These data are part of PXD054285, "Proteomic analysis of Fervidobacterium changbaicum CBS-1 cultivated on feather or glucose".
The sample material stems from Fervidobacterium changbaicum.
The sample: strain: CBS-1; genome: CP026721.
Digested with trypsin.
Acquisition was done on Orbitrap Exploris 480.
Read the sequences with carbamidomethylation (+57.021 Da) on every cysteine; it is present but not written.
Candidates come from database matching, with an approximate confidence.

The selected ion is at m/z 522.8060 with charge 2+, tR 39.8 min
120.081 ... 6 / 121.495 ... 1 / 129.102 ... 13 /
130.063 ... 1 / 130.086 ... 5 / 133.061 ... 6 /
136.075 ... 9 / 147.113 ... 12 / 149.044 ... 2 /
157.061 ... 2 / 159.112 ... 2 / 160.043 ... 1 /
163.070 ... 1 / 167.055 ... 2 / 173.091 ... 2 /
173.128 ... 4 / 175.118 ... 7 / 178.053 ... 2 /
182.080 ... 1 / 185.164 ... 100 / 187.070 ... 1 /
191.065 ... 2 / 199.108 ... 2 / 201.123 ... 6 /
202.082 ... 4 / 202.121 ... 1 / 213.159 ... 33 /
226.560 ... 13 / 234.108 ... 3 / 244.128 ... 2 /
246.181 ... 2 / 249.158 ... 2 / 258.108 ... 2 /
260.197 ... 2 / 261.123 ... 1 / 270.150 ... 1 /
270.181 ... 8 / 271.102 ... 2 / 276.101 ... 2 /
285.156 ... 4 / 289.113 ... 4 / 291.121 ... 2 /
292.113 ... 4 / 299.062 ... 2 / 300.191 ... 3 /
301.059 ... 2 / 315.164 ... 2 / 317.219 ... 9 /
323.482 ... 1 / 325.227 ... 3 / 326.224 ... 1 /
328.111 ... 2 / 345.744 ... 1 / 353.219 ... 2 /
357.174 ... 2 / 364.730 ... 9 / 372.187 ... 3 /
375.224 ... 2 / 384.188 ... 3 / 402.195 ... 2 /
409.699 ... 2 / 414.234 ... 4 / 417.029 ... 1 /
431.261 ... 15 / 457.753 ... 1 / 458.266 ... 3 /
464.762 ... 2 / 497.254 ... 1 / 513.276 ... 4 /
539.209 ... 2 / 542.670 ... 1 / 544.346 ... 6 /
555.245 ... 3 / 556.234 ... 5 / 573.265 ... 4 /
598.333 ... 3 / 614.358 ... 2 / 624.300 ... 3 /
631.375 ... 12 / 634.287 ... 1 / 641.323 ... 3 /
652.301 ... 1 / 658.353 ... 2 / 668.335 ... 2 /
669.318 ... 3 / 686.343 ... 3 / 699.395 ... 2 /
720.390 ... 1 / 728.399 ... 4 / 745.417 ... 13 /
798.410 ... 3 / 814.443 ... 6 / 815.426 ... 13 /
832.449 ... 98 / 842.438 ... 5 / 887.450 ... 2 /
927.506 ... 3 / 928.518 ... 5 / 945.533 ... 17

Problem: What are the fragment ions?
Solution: 129.102 y1-H2O, 130.086 y1-NH3, 147.113 y1, 173.128 int. LS-CO, 185.164 a2, 201.123 int. LS, 202.082 int. SN, 213.159 b2, 260.197 y2, 271.102 int. SNS-H2O, 285.156 int. LNG, 289.113 int. SNS, 300.191 b3, 315.164 int. LSN, 317.219 y3, 372.187 int. SLNG, 402.195 int. LSNS, 414.234 b4, 431.261 y4, 464.762 y9-NH3++, 544.346 y5, 614.358 b6, 631.375 y6, 728.399 b7, 745.417 y7, 814.443 y8-H2O, 815.426 y8-NH3, 832.449 y8, 928.518 y9-NH3, 945.533 y9

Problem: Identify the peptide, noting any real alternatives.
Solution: VLSNSLNGIK (near certain, 99%)

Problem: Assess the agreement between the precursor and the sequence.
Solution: The expected m/z is 522.8060, making the error -0.1 ppm.

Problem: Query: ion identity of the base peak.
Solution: m/z 185.164 is a2: the first 2 residues (VL), charge 1+, minus CO.